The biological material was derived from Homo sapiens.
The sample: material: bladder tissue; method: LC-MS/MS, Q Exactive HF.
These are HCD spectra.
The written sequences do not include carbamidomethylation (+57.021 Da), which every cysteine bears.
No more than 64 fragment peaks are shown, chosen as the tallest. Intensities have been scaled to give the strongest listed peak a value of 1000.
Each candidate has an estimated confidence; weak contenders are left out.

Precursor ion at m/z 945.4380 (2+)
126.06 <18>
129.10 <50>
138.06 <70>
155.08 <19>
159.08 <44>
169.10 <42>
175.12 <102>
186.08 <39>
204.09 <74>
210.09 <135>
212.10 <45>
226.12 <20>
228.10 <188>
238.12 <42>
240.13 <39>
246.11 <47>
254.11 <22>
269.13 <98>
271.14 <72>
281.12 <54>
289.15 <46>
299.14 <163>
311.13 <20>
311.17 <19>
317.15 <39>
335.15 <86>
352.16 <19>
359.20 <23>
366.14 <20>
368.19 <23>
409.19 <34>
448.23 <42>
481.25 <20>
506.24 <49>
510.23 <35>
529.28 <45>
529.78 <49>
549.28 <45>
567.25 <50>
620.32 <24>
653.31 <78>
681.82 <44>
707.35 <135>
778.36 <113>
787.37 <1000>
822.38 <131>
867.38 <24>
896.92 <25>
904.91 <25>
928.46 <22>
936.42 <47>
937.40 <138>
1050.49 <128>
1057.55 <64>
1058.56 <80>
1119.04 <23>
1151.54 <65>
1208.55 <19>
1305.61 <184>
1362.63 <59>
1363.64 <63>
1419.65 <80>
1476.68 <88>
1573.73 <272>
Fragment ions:
175.12	y1
335.15	y2
448.23	y3
549.28	y4
620.32	y5
707.35	y6
822.38	y7
937.40	y8
1050.49	y9
1151.54	y10
1208.55	y11
1305.61	y12
653.31	y12(2+)
1362.63	y13
681.82	y13(2+)
1419.65	y14
1476.68	y15
1573.73	y16
787.37	y16(2+)
159.08	b2
246.11	b3
317.15	b4
778.36	y16-H2O(2+)
228.10	b3-H2O
299.14	b4-H2O
510.23	b7-H2O
567.25	b8-H2O
289.15	a4
936.42	p-H2O(2+)
155.08	int PG
169.10	int AP
212.10	int PGG
226.12	int APG
269.13	int PGGG
1363.64	y13 isotope
Leading candidate: GTSAPGGGPGTLDDSATICR
Match probability: 99%
PTMs: only the fixed ones
Chemical formula: C75H124N24O31S
Monoisotopic mass: 1888.8585 Da
Precursor mass error: +1.6 ppm
Share of listed intensity explained: 76%
Cleavages seen: 18 of 19
From protein: Transcription intermediary factor 1-beta (TRIM28, Q13263)
Position in protein: 610-629
Taxon: Homo sapiens